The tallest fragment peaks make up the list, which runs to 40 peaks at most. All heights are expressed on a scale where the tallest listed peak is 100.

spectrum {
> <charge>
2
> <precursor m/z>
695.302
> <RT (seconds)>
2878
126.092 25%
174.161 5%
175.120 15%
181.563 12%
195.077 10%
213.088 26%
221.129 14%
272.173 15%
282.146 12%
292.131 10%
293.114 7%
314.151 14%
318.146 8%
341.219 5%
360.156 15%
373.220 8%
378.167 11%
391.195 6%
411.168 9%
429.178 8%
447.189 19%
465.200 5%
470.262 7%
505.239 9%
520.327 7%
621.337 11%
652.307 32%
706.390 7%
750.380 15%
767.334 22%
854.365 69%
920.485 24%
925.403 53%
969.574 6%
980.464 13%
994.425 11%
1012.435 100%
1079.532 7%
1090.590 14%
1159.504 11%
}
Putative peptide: (+42.01)-STFSASDFNSER [99%]
Bond coverage: 9 of 11 | Source protein: Trans-aconitate 3-methyltransferase (TMT1, P32643) | Species: Saccharomyces cerevisiae | Neutral mass: 1388.589 Da
Peaks accounted for: y9 = 1012.435, y7 = 854.365, y8 = 925.403, y5 = 652.307, b2-H2O = 213.088, y6 = 767.334, b4-H2O = 447.189, b3-H2O = 360.156, y1 = 175.120, b3 = 378.167, y9-H2O = 994.425, y10 = 1159.504, y4 = 505.239, y3 = 391.195, b4 = 465.200

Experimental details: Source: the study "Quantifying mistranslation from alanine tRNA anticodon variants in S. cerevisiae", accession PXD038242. Organism of origin: Saccharomyces cerevisiae. The sample: material: cells; medium: medium lacking leucine and uracil. The digestion used trypsin. Data were collected with HCD fragmentation on Orbitrap Eclipse.